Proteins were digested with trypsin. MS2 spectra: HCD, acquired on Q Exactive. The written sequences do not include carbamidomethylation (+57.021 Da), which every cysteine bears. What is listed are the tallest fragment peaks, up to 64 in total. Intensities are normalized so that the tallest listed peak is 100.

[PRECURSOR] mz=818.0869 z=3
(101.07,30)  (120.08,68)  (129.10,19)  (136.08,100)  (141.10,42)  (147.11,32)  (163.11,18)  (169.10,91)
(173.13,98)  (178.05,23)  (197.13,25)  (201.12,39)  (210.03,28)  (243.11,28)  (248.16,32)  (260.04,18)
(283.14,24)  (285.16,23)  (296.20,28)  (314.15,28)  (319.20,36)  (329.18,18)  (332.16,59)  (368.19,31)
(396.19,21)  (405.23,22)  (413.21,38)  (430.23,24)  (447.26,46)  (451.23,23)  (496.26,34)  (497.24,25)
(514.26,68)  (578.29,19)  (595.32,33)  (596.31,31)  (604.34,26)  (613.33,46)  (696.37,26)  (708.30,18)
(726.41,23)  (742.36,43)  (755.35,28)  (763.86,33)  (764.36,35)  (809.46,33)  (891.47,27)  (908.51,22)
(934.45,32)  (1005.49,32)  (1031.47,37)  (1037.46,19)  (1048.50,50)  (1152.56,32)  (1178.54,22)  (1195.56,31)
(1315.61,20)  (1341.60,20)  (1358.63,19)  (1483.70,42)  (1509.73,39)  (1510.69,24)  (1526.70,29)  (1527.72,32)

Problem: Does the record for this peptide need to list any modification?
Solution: Modified: yes (citrullination on R18).

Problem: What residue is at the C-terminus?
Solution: K, lysine.

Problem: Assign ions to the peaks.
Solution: 101.07 is immonium Q, 120.08 is immonium F, 129.10 is y1-H2O+, 136.08 is immonium Y, 141.10 is internal PA-CO, 147.11 is y1+, 169.10 is internal PA, 173.13 is a2+, 197.13 is internal VP, 201.12 is b2+, 243.11 is internal QN, 248.16 is y2+, 285.16 is internal NAV, 314.15 is internal QNA, 319.20 is y3+, 329.18 is b3+, 332.16 is internal PAY, 413.21 is internal VQNA, 430.23 is y4-NH3+, 447.26 is y4+, 496.26 is b5-H2O+, 497.24 is b5-NH3+, 514.26 is b5+, 595.32 is b6-H2O+, 596.31 is b6-NH3+, 604.34 is y5+, 613.33 is b6+, 708.30 is internal PAYFND, 726.41 is b7+, 755.35 is y13-NH3++, 763.86 is y13++, 764.36 is y13++ iso1, 809.46 is b8-H2O+, 908.51 is b9-H2O+, 934.45 is y8+, 1031.47 is y9-NH3+, 1048.50 is y9+, 1178.54 is y10-NH3+, 1195.56 is y10+, 1341.60 is y11-NH3+, 1358.63 is y11+

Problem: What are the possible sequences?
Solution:
#1 TVQNAVITVPAYFNDSQR[Deamidated]QATK, 90%